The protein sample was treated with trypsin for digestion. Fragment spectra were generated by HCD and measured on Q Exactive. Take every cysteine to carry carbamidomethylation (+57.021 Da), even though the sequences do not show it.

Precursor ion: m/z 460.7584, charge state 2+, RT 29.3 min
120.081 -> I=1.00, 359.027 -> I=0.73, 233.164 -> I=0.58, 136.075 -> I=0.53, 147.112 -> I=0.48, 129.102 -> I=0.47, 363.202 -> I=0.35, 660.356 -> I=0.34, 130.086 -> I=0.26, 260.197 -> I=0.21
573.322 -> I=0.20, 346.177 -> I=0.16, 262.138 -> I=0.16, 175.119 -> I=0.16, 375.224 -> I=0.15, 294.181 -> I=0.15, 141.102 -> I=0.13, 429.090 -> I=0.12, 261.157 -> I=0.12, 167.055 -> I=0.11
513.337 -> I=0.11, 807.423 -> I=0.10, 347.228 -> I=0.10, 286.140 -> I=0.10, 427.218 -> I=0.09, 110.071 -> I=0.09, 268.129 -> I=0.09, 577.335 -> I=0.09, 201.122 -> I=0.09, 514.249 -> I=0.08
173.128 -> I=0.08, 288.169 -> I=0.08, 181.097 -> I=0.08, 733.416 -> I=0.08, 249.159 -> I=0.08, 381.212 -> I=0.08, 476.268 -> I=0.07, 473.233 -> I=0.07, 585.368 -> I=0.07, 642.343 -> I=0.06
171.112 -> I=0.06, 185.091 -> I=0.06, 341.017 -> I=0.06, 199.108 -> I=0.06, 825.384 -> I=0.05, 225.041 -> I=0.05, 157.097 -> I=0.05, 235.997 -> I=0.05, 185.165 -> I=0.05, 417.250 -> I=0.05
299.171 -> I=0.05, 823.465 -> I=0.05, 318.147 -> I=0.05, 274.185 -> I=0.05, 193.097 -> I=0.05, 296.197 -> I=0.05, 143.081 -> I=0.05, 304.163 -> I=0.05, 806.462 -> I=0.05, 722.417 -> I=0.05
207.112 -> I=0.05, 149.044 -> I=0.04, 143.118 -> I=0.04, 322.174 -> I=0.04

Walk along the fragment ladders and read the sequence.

Given a precursor m/z of 460.7584 and a charge of 2+, the neutral mass equals 919.502 Da.

y series, C-terminal end first, starting from the mass of water plus a proton (19.018):
y1 147.112: +128.094 = K
y2 262.138: +115.026 = D
y3 375.224: +113.086 = L/I
y4 476.268: +101.044 = T
y5 573.322: +97.054 = P
y6 660.356: +87.034 = S
y7 807.423: +147.067 = F
End of the y ladder to MH+: 113.09 = L/I

The spectrum is assigned to LFSPTIDK, calculated mass 919.501 Da. The masses do not tell L from I, so that choice is not read from the ladders.

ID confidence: 99%
Marked peaks:
- 147.112: y1
- 262.138: y2
- 375.224: y3
- 476.268: y4
- 573.322: y5
- 660.356: y6
- 807.423: y7
- 261.157: b2
- 129.102: y1-H2O
- 130.086: y1-NH3
- 642.343: y6-H2O
- 322.174: y6-NH3^2+
- 233.164: a2
- 268.129: int SPT-H2O
- 286.140: int SPT
- 427.218: int PTID
- 120.081: F immonium